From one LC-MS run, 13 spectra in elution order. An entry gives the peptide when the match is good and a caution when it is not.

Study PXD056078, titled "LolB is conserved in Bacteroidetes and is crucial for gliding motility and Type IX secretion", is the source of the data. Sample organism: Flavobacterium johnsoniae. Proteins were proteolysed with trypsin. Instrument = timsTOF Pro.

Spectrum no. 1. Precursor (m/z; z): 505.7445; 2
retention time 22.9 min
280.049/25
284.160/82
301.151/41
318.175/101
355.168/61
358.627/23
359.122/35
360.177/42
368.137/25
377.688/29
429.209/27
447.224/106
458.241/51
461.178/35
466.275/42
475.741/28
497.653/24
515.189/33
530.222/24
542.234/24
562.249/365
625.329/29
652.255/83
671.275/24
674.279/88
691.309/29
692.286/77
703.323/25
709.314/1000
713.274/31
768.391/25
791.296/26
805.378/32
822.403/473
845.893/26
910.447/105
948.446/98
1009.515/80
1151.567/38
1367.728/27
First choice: TSIFDENGK
Confidence: 99%
Bond coverage: 5 of 8
Peaks accounted for:
709.31,y6
822.40,y7
562.25,y5
447.22,y4
318.18,y3
284.16,b3-H2O
692.29,y6-NH3
355.17,y6++
301.15,y3-NH3
359.12,internal DEN
805.38,y7-NH3
691.31,y6-H2O
429.21,y4-H2O

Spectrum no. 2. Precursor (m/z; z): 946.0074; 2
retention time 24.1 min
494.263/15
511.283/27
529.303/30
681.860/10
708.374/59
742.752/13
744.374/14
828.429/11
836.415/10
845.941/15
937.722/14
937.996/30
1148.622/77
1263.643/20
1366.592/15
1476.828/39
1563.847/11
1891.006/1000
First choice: TVQSLVDPNTKPHDLAR
Confidence: 90%
Bond coverage: 5 of 16
Peaks accounted for:
1891.01,p
1148.62,y10
708.37,y6
529.30,b5
511.28,b5-H2O
1263.64,y11
845.94,y15++
681.86,y12++

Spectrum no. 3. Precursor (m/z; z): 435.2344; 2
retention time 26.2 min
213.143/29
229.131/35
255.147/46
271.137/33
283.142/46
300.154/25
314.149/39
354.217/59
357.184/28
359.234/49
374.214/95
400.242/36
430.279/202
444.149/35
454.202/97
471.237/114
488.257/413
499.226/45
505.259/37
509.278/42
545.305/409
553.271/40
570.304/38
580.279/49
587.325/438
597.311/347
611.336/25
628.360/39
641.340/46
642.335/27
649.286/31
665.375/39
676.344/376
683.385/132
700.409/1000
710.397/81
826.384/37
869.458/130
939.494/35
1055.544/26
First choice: not identified

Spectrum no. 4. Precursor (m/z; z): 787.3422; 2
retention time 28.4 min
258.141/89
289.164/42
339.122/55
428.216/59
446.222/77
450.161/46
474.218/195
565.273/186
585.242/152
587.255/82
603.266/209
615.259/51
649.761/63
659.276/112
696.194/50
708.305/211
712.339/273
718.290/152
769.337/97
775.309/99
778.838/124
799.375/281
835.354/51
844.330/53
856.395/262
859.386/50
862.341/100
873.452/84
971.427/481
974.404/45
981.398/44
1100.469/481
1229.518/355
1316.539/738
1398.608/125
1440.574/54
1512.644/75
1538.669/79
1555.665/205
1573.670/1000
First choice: GTVSEEDGSFEFNR
Confidence: 99%
Bond coverage: 10 of 13
Peaks accounted for:
1573.67,p
1316.54,y11
971.43,y8
1100.47,y9
1229.52,y10
799.38,y6
712.34,y5
856.40,y7
708.31,y12++
603.27,b6
474.22,b5
565.27,y4
585.24,b6-H2O
718.29,b7
1398.61,y12-NH3
778.84,p-NH3++
862.34,b9
775.31,b8
258.14,b3
446.22,a5
649.76,y11-H2O++
844.33,b9-H2O
615.26,y10++
289.16,y2

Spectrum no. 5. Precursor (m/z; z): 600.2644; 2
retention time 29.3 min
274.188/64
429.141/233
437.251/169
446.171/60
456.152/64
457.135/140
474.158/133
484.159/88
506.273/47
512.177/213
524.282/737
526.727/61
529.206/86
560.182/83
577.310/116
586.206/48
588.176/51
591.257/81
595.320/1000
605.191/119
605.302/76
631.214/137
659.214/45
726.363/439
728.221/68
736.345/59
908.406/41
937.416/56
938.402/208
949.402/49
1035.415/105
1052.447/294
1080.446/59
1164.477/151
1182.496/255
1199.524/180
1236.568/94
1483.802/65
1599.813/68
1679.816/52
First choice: FNDN(-nh3)MASYVR
Confidence: 50%
Could also be: FN(-nh3)DNMASYVR (confidence 20%); something else (confidence 30%)
Peaks accounted for (first sequence):
595.32,y5
524.28,y4
726.36,y6
1052.45,y9
938.40,y8
437.25,y3
457.14,b4-NH3
474.16,b4
577.31,y5-H2O
1035.42,y9-NH3
591.26,p-H2O++
274.19,y2
456.15,b4-H2O
526.73,y9++
588.18,b5-NH3
506.27,y4-H2O
659.21,b6-NH3

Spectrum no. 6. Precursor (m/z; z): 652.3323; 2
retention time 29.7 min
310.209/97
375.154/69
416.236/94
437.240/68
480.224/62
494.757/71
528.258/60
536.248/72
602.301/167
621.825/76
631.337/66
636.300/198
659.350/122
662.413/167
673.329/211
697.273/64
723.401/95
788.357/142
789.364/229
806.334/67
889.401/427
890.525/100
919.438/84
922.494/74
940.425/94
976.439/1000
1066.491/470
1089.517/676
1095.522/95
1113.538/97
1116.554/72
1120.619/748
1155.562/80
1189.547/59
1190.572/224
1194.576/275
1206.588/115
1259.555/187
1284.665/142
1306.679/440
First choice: ITISTDAYYTR
Confidence: 99%
Bond coverage: 7 of 10
Peaks accounted for:
976.44,y8
1089.52,y9
889.40,y7
1190.57,y10
673.33,y5
602.30,y4
788.36,y6
310.21,b3-H2O
375.15,internal STDA
631.34,b6

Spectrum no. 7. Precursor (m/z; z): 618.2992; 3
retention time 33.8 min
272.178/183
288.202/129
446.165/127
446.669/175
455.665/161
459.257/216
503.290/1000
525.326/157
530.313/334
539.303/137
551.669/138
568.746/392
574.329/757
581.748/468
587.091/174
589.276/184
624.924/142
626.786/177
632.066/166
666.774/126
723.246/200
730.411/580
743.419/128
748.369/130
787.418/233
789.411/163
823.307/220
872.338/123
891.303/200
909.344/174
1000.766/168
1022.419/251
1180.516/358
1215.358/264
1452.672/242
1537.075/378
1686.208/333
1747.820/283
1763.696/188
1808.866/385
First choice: HNFGENVSLTGVAGGTIR with an aluminium ion in place of three protons (+23.958 Da) (unlocalised)
Confidence: 40%
Could also be: something else (confidence 60%)
Peaks accounted for:
503.29,y5
574.33,y6
730.41,y8
581.75,b11-H2O++
1180.52,b11
1022.42,b9
723.25,b6
446.67,b8-NH3++
909.34,b8
288.20,y2
446.17,b8-H2O++

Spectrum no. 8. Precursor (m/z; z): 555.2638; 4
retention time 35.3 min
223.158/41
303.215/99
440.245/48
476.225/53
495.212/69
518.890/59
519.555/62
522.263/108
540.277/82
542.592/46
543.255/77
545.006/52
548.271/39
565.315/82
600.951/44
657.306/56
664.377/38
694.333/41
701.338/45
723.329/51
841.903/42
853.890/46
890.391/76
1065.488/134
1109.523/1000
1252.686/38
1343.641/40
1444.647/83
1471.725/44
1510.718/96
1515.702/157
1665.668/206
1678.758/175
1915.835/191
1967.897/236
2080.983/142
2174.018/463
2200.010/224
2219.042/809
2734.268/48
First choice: unknown

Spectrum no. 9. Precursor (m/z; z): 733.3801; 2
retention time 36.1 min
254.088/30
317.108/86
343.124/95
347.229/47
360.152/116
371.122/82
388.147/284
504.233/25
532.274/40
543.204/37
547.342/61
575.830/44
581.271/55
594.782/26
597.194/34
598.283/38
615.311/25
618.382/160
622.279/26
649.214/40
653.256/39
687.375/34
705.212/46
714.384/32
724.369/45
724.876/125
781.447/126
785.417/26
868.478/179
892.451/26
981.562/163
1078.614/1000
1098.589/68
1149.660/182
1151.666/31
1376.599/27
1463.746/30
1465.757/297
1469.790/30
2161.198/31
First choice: SN(deam)NAPISYATVSIK
Confidence: 45%
Could also be: SN(deam)NAPISYATVSLK (confidence 45%); SNN(deam)APISYATVSIK (confidence 10%)
Peaks accounted for (first sequence):
1078.61,y10
1465.76,p
388.15,b4
1149.66,y11
868.48,y8
981.56,y9
618.38,y6
781.45,y7
360.15,a4
317.11,b3
371.12,b4-NH3
547.34,y5
347.23,y3
724.37,p-H2O++
532.27,internal PISYA
598.28,b6

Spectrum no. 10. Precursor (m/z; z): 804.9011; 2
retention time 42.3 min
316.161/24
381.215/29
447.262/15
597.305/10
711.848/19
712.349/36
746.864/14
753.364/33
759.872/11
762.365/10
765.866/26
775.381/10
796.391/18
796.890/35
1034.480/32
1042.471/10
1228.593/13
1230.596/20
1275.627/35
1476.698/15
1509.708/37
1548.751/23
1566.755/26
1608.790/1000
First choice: VSFLQSTTNLDFSK + a sodium ion in place of a proton (+21.982 Da) (site open)
Confidence: 40%
Could also be: something else (confidence 60%)
Peaks accounted for:
1608.79,p
1509.71,y13
1275.63,y11
796.89,p-NH3++ isotope
1034.48,y9
381.22,y3
711.85,y12++
796.39,p-NH3++
447.26,b4
746.86,y13-NH3++
1228.59,b11

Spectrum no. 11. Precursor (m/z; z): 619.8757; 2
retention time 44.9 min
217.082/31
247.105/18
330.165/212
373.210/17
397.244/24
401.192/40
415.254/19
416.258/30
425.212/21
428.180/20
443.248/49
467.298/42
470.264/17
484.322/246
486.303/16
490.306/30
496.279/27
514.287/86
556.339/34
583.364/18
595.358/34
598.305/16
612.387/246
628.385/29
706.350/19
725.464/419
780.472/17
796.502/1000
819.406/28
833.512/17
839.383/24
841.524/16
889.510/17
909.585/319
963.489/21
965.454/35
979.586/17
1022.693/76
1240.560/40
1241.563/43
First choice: TDLIAIQPLVR
Confidence: 75%
Could also be: something else (confidence 25%)
Peaks accounted for:
796.50,y7
725.46,y6
909.59,y8
612.39,y5
484.32,y4
330.17,b3
514.29,b5
443.25,b4
467.30,y4-NH3
595.36,y5-NH3
217.08,b2
496.28,b5-H2O
415.25,a4

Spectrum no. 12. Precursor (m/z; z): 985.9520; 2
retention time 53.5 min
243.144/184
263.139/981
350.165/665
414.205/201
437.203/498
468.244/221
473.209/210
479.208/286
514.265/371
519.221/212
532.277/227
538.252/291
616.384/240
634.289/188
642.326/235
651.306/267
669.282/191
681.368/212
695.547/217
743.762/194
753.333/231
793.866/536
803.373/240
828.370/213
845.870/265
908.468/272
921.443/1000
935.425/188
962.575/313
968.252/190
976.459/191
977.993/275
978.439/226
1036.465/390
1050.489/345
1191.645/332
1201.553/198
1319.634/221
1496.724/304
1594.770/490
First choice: QEGVVFQFDPATNTSSPF
Confidence: 99%
Bond coverage: 9 of 17
Peaks accounted for:
921.44,y9
263.14,y2
350.17,y3
437.20,y4
1036.47,y10
1050.49,b9
538.25,y5
642.33,b6-H2O
753.33,y7
1319.63,b12
414.21,b4
1201.55,b11-NH3
634.29,y6-H2O

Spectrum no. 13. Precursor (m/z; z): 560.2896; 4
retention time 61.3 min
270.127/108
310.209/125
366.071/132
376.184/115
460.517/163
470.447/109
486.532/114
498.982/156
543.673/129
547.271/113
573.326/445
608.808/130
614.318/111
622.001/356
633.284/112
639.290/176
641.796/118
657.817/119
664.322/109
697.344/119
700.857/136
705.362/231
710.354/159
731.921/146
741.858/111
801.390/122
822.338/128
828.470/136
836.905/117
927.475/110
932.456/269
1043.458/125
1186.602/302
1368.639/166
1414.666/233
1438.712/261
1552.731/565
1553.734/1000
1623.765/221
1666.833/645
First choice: LDFPVLAAPAVTFGDITEVPK plus a calcium ion in place of two protons (+37.947 Da), site not determined
Confidence: 40%
Could also be: something else (confidence 60%)
Peaks accounted for:
1553.73,y15
1666.83,y16
1552.73,b15
573.33,y5
310.21,internal PVL
1043.46,y9
657.82,y12++
697.34,y13-H2O++
376.18,b3
741.86,y14++